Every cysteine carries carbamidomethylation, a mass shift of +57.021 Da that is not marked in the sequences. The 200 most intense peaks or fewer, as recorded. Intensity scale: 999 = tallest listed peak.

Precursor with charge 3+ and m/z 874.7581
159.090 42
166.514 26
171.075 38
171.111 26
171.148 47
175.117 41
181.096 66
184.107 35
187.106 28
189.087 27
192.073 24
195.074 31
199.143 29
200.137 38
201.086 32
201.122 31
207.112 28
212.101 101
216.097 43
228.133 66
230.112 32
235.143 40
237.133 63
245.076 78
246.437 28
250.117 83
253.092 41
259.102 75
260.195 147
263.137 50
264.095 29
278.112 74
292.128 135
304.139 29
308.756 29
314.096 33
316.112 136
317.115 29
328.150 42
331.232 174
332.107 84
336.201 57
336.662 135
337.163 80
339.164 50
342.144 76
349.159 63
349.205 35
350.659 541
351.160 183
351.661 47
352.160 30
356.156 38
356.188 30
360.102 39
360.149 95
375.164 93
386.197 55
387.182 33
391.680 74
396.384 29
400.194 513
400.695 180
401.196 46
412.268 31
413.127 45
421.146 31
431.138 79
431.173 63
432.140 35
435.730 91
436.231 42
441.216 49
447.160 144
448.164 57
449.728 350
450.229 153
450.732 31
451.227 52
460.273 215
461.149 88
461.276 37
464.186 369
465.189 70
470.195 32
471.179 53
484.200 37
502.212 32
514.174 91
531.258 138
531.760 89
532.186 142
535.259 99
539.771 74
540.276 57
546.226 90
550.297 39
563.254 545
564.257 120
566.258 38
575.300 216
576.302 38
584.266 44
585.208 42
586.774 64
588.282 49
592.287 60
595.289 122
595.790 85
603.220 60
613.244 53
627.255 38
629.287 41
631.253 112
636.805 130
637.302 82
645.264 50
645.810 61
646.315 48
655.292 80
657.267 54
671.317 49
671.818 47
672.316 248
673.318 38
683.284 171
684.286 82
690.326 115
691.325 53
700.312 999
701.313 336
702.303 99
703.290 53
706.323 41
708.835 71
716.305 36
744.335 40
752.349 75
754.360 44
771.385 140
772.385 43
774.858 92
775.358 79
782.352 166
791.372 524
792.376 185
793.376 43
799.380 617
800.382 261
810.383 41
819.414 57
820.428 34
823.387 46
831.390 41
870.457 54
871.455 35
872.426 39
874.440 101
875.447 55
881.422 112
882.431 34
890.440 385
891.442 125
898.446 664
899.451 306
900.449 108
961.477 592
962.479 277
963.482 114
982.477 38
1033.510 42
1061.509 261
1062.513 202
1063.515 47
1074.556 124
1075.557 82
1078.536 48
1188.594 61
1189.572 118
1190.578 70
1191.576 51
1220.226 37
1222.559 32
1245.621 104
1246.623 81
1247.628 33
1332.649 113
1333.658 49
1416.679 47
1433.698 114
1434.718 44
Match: (+26.02)-QGHDVHVVYQTSGNIAVTDDEALK (confidence 90%)
Mods: an acetaldehyde adduct on the N-terminus | Calculated mass: 2621.2722 Da | Mass error: -7.5 ppm | Residues the ladder does not order: Q1-G2, L23-K24
Matched peaks: 260.195 = y2, 331.232 = y3, 460.273 = y4, 575.300 = y5, 690.326 = y6, 791.372 = y7, 890.440 = y8, 961.477 = y9, 1074.556 = y10, 1188.594 = y11, 1245.621 = y12, 1332.649 = y13, 1433.698 = y14, 212.101 = b2, 349.159 = b3, 464.186 = b4, 563.254 = b5, 700.312 = b6, 350.659 = b6 2+, 799.380 = b7, 400.194 = b7 2+, 898.446 = b8, 449.728 = b8 2+, 1061.509 = b9, 531.258 = b9 2+, 1189.572 = b10, 595.289 = b10 2+, 645.810 = b11 2+, 774.858 = b14 2+, 672.316 = y6-H2O, 336.662 = y6-H2O 2+, 387.182 = y7-H2O 2+, 872.426 = y8-H2O, 195.074 = b2-NH3, 447.160 = b4-NH3, 546.226 = b5-NH3, 683.284 = b6-NH3, 342.144 = b6-NH3 2+, 782.352 = b7-NH3, 391.680 = b7-NH3 2+, 881.422 = b8-NH3, 441.216 = b8-NH3 2+, 586.774 = b10-NH3 2+, 636.805 = b11-H2O 2+, 708.835 = b13-H2O 2+, 184.107 = a2, 535.259 = a5, 771.385 = a7, 870.457 = a8, 1033.510 = a9, 171.075 = int. TS-H2O, 171.111 = int. AV, 171.148 = int. VV-CO, 189.087 = int. TS, 199.143 = int. VV, 200.137 = int. NI-CO, 201.086 = int. EA, 201.122 = int. VT, 228.133 = int. NI, 230.112 = int. QT, 235.143 = int. VY-CO, 237.133 = int. VH, 245.076 = int. DE, 253.092 = int. HD, 259.102 = int. SGN, 263.137 = int. VY, 292.128 = int. YQ, 314.096 = int. TDD-H2O, 316.112 = int. DEA, 332.107 = int. TDD, 336.201 = int. VHV, 352.160 = int. HDV, 356.188 = int. GNIA, 360.102 = int. DDE, 360.149 = int. TSGN, 431.138 = int. DDEA, 431.173 = int. VTDD, 451.227 = int. DVHV, 461.149 = int. TDDE, 317.115 = int. DEA isotope, 337.163 = y6-H2O 2+ isotope, 351.160 = b6 2+ isotope, 351.661 = b6 2+ 2nd isotope, 400.695 = b7 2+ isotope, 401.196 = b7 2+ 2nd isotope, 432.140 = int. DDEA isotope, 448.164 = b4-NH3 isotope, 450.229 = b8 2+ isotope, 450.732 = b8 2+ 2nd isotope, 461.276 = y4 isotope, 465.189 = b4 isotope, 531.760 = b9 2+ isotope, 564.257 = b5 isotope, 576.302 = y5 isotope, 595.790 = b10 2+ isotope, 637.302 = b11-H2O 2+ isotope, 646.315 = b11 2+ isotope, 673.318 = y6-H2O isotope, 684.286 = b6-NH3 isotope, 691.325 = y6 isotope, 701.313 = b6 isotope, 772.385 = a7 isotope, 775.358 = b14 2+ isotope, 792.376 = y7 isotope, 793.376 = y7 2nd isotope, 800.382 = b7 isotope, 871.455 = a8 isotope, 882.431 = b8-NH3 isotope, 891.442 = y8 isotope, 899.451 = b8 isotope, 900.449 = b8 2nd isotope, 962.479 = y9 isotope, 963.482 = y9 2nd isotope, 1062.513 = b9 isotope, 1063.515 = b9 2nd isotope, 1075.557 = y10 isotope, 1190.578 = b10 isotope, 1191.576 = b10 2nd isotope, 1246.623 = y12 isotope, 1247.628 = y12 2nd isotope, 1333.658 = y13 isotope

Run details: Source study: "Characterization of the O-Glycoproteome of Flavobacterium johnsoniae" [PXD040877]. Sample origin: Flavobacterium johnsoniae UW101. Conditions of this sample: strain: UW101; material: soluble fraction; extract: SDS-PAGE gel bands, trypsin digest. Proteolytic enzyme: trypsin. The instrument was Orbitrap Fusion Lumos.